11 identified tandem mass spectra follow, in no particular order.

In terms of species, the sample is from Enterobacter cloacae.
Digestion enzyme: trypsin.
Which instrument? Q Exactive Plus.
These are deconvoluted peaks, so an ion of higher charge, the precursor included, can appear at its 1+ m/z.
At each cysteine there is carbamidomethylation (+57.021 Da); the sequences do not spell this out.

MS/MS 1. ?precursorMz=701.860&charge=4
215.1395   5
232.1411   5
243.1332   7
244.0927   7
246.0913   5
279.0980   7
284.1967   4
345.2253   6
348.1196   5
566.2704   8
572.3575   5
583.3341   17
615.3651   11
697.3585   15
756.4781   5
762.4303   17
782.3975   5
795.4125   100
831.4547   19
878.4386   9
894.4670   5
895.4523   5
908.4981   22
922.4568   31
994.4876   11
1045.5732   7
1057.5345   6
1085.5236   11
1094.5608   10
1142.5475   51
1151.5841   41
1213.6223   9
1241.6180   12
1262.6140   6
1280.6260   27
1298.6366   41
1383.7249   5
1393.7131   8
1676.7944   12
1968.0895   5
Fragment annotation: 215.14 = LT internal; 232.14 = y2; 243.13 = LE internal; 244.09 = EGG internal; 284.20 = GIL internal; 345.23 = y3; 583.33 = y5; 615.37 = b5; 697.36 = y13^2; 762.43 = b6; 795.41 = y7; 894.47 = a7; 908.50 = y8; 922.46 = b7; 1057.53 = a8; 1085.52 = b8; 1094.56 = y10; 1142.55 = b9; 1151.58 = y11; 1213.62 = a10; 1241.62 = b10; 1262.61 = y12-H2O; 1280.63 = y12; 1298.64 = b11; 1393.71 = y13
Candidates:
  RPLTFFCYGVGILEGGELPDTHLGR (99%)
Elemental formula: C127H194N34O36S; Observed mass: 2803.411 Da

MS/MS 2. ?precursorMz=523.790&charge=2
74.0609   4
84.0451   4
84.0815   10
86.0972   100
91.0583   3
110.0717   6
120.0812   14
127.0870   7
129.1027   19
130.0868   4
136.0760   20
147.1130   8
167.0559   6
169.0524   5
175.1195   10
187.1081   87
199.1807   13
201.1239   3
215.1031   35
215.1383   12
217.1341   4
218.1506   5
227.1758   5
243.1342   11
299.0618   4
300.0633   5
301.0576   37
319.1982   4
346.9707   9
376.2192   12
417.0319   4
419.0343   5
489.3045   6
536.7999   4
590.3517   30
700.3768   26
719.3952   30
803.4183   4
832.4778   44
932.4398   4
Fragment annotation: 74.06 = T immonium; 84.05 = E-H2O immonium; 84.08 = K-NH3 immonium; 86.10 = L/I immonium; 129.10 = y1-H2O; 130.09 = y1-NH3; 147.11 = y1; 187.11 = a2; 201.12 = y2-NH3; 215.10 = b2; 215.14 = TL internal; 218.15 = y2; 243.13 = LE internal; 319.20 = y3; 376.22 = y4; 489.30 = y5; 590.35 = y6; 719.40 = y7; 832.48 = y8
Candidates:
  DVLETLGTAK (99%)
Elemental formula: C45H79N11O17; Observed mass: 1045.565 Da

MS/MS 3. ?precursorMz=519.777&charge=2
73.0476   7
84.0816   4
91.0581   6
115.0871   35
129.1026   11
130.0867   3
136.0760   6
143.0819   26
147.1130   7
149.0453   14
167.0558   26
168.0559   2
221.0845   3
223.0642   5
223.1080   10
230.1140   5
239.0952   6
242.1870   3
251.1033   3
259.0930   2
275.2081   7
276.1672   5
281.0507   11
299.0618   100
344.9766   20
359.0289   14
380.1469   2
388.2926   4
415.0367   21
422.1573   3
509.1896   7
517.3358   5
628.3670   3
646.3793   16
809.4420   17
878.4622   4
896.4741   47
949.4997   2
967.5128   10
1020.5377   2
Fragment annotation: 84.08 = K-NH3 immonium; 115.09 = a2; 129.10 = y1-H2O; 130.09 = y1-NH3; 136.08 = Y immonium; 143.08 = b2; 147.11 = y1; 223.11 = SY-CO internal; 230.11 = b3; 242.19 = IK internal; 251.10 = SY internal; 259.09 = EE internal; 275.21 = y2; 380.15 = SYE internal; 388.29 = y3; 422.16 = YEE internal; 509.19 = SYEE internal; 517.34 = y4; 628.37 = y5-H2O; 646.38 = y5; 809.44 = y6; 878.46 = y7-H2O; 896.47 = y7; 949.50 = y8-H2O; 967.51 = y8
Candidates:
  AASYEEIKK (99%)
Elemental formula: C46H75N11O16; Observed mass: 1037.539 Da

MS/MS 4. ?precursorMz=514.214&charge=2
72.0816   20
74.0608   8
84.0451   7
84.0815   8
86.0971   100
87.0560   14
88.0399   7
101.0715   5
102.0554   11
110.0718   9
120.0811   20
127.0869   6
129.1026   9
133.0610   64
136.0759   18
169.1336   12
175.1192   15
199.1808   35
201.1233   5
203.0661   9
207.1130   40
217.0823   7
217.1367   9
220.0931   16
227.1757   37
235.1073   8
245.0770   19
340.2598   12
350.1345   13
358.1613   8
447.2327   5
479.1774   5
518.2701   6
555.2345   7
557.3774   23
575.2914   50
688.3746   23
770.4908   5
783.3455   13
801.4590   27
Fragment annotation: 74.06 = T immonium; 84.05 = E-H2O immonium; 86.10 = L/I immonium; 87.06 = N immonium; 88.04 = D immonium; 102.06 = E immonium; 120.08 = F immonium; 133.06 = y1; 203.07 = y2-NH3; 207.11 = a2; 220.09 = y2; 235.11 = b2; 350.13 = b3; 358.16 = DEL internal; 479.18 = b4
Candidates:
  SFDELDTSN (99%)
Elemental formula: C42H62N10O20; Observed mass: 1026.413 Da

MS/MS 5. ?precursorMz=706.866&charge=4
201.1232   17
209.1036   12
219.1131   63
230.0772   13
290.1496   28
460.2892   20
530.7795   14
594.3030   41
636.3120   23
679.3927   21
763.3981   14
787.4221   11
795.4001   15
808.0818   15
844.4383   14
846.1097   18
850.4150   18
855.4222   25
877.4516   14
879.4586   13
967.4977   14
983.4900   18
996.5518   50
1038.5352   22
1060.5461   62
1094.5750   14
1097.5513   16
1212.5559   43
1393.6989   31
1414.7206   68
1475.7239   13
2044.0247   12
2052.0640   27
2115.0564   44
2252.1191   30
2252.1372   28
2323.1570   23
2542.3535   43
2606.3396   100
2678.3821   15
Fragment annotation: 209.10 = AH internal; 219.11 = b2; 290.15 = b3; 460.29 = y4; 530.78 = y9^2; 808.08 = y21^3; 844.44 = y14^2; 850.42 = y7; 996.55 = y9-CH4SO; 1038.54 = b10; 1060.55 = y9; 2044.02 = y17; 2115.06 = y18; 2252.12 = y19; 2323.16 = y20; 2542.35 = y23-CH4SO; 2606.34 = y23
Candidates:
  FAALVAHAQEVVLYDHPLQM[Oxidation]DLTAR (99%)
Elemental formula: C127H198N34O37S; Observed mass: 2823.435 Da

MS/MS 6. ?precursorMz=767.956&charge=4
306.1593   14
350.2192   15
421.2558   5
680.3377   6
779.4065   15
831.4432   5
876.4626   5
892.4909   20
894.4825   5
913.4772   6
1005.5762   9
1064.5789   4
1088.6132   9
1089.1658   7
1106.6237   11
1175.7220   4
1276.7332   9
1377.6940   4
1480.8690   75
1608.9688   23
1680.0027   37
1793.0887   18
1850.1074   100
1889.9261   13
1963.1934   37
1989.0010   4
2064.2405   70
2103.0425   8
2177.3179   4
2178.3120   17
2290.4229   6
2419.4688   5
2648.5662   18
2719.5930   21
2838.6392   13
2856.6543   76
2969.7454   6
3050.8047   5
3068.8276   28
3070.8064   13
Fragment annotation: 306.16 = y2; 350.22 = b3; 421.26 = b4; 779.41 = b7; 831.44 = y7; 892.49 = b8; 1005.58 = b9; 1088.61 = b10-H2O; 1089.17 = y20^2; 1106.62 = b10; 1276.73 = b12; 1480.87 = y13; 1608.97 = y14; 1680.00 = y15; 1793.09 = y16; 1850.11 = y17; 1963.19 = y18; 2064.24 = y19; 2177.32 = y20; 2290.42 = y21; 2419.47 = y22; 2648.57 = y24; 2719.59 = y25; 2838.64 = y26-H2O; 2856.65 = y26; 2969.75 = y27; 3068.83 = parent
Candidates:
  VLHATQELITLGLAKPILIGRPSVIEMR (99%)
Elemental formula: C139H242N38O37S; Observed mass: 3067.795 Da

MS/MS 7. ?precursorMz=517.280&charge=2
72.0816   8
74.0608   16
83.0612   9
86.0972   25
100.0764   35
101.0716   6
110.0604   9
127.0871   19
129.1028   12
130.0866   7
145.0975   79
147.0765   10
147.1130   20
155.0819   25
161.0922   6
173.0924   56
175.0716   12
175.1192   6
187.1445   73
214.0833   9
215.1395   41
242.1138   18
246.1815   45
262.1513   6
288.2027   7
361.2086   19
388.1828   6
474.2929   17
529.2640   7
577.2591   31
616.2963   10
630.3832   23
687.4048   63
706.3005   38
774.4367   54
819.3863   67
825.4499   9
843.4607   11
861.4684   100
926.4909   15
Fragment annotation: 72.08 = V immonium; 74.06 = T immonium; 86.10 = L/I immonium; 129.10 = y1-H2O; 130.09 = y1-NH3; 145.10 = a2; 147.08 = SS-CO internal; 147.11 = y1; 155.08 = b2-H2O; 173.09 = b2; 175.07 = SS internal; 242.11 = b3-H2O; 246.18 = y2; 361.21 = y3; 474.29 = y4; 630.38 = y6; 687.40 = y7; 774.44 = y8; 843.46 = y9-H2O; 861.47 = y9
Candidates:
  ATSSGGVLDVK (99%)
Elemental formula: C43H76N12O17; Observed mass: 1032.545 Da

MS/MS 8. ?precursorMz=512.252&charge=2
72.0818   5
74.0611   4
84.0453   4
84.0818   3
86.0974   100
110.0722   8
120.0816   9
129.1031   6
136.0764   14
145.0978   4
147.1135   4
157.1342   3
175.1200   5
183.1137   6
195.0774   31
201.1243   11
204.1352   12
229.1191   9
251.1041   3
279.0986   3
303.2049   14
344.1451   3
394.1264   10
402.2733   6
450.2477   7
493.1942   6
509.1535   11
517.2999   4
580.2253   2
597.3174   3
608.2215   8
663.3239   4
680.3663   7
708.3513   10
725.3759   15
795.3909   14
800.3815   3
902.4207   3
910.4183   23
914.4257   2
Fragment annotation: 72.08 = V immonium; 84.08 = K-NH3 immonium; 86.10 = L/I immonium; 129.10 = y1-H2O; 136.08 = Y immonium; 147.11 = y1; 201.12 = a2; 204.14 = y2; 229.12 = b2; 251.10 = DY-CO internal; 279.10 = DY internal; 303.20 = y3; 344.15 = b3; 394.13 = DDY internal; 402.27 = y4; 493.19 = DYDV internal; 509.15 = DDYD internal; 517.30 = y5; 680.37 = y6; 795.39 = y7; 910.42 = y8
Candidates:
  IDDYDVVGK (99%)
Elemental formula: C45H70N10O17; Observed mass: 1022.489 Da

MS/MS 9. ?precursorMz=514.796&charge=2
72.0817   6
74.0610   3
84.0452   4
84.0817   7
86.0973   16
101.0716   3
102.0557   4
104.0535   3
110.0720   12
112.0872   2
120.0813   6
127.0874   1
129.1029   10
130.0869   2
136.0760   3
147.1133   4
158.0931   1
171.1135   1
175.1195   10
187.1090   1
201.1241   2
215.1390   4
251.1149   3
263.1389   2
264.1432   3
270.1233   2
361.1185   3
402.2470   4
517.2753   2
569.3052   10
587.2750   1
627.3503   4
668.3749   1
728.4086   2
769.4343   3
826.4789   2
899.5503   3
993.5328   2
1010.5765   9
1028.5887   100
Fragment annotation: 72.08 = V immonium; 84.05 = E-H2O immonium; 86.10 = L/I immonium; 101.07 = Q immonium; 102.06 = a1; 112.09 = R-NH3 immonium; 158.09 = y1-NH3; 175.12 = y1; 215.14 = a2; 402.25 = y3; 517.28 = y4; 627.35 = b5; 769.43 = y6-NH3; 899.55 = y7; 1028.59 = parent
Candidates:
  EILRDQVR (99%)
Elemental formula: C43H77N15O14; Observed mass: 1027.577 Da

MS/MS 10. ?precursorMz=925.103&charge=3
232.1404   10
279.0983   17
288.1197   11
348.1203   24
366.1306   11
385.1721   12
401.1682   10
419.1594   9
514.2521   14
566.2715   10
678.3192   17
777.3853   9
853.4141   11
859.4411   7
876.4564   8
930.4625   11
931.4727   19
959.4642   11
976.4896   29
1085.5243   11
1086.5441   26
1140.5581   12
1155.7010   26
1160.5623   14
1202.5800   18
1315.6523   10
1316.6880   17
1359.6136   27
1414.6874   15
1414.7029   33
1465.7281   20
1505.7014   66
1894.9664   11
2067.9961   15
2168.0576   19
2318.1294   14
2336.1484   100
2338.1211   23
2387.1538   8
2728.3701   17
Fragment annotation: 232.14 = y2; 288.12 = b3; 678.32 = y6; 777.39 = y7; 859.44 = y8-NH3; 876.46 = y8; 930.46 = y9-NH3; 1202.58 = y12-H2O; 1359.61 = b13; 1414.70 = y14; 2387.15 = y23
Candidates:
  TGEVTFLTSDHGNPPSADAVVFSPDGR (90%)
Elemental formula: C120H181N33O43; Observed mass: 2772.287 Da

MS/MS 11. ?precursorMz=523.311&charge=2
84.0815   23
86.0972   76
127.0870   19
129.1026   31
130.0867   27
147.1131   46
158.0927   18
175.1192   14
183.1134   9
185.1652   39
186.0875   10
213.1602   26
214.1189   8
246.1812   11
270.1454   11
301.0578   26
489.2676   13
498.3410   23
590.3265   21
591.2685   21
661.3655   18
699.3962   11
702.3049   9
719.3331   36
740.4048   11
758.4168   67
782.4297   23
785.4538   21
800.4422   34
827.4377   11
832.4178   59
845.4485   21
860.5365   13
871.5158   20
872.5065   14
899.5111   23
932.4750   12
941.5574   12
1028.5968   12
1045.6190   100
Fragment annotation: 84.08 = K-NH3 immonium; 86.10 = L/I immonium; 129.10 = y1-H2O; 130.09 = y1-NH3; 147.11 = y1; 158.09 = a2; 186.09 = b2; 246.18 = y2; 699.40 = b6; 782.43 = b7-H2O; 800.44 = b7; 860.54 = y7; 871.52 = a8; 899.51 = b8; 1045.62 = parent
Candidates:
  NAFRPLTVK (99%)
Elemental formula: C48H80N14O12; Observed mass: 1044.607 Da